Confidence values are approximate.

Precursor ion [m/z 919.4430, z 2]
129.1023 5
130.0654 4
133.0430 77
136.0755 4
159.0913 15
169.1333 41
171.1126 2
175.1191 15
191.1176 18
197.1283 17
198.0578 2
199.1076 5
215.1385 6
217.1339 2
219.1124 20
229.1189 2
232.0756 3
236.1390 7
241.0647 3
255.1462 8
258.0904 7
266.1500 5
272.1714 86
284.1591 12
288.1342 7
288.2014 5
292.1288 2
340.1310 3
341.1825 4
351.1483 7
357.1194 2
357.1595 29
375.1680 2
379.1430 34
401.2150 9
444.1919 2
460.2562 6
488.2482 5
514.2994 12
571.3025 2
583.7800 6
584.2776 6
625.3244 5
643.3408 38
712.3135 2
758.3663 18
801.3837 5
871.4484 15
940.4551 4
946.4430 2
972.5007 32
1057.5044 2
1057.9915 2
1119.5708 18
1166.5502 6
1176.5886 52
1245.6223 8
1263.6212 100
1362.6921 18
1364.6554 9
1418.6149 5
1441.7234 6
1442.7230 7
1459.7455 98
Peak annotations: 175.1191 = y1 +R; 272.1714 = y2 +P; 401.2150 = y3 +E; 514.2994 = y4 +I; 643.3408 = y5 +E; 758.3663 = y6 +D; 871.4484 = y7 +I; 972.5007 = y8 +T; 1119.5708 = y9 +F; 1176.5886 = y10 +G; 1263.6212 = y11 +S; 1362.6921 = y12 +V; 1459.7455 = y13 +P; 219.1124 = b2 +FA; 379.1430 = b3 +C(cam); 255.1462 = y2-NH3; 625.3244 = y5-H2O; 1245.6223 = y11-H2O; 1441.7234 = y13-H2O; 1442.7230 = y13-NH3; 801.3837 = y14-H2O^2; 191.1176 = a2; 351.1483 = a3; 169.1333 = internal PV-CO; 197.1283 = internal PV; 215.1385 = internal TI; 229.1189 = internal ID; 232.0756 = internal AC(cam); 258.0904 = internal C(cam)P; 266.1500 = internal PVS-H2O; 284.1591 = internal PVS; 292.1288 = internal SGF; 341.1825 = internal PVSG; 357.1595 = internal C(cam)PV; 444.1919 = internal C(cam)PVS; 488.2482 = internal PVSGF; 133.0430 = immonium C(cam)
Likeliest peptide: FAC(cam)PVSGFTIDEIEPR
Match confidence: very strong, 99%
Molecular formula: C82H124N20O26S
Calculated mass: 1836.8716 Da
Error: -0.1 ppm
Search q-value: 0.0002
Neutral mass: 1836.871 Da

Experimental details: Material from Hyphomicrobium sp. MC8b was analysed. Recorded for this sample: strain: MC8b; material: cells; medium: mineral minimal medium; time: exponential phase; genome: PRJEB40967. Enzyme: trypsin. Instrument | Q Exactive HF.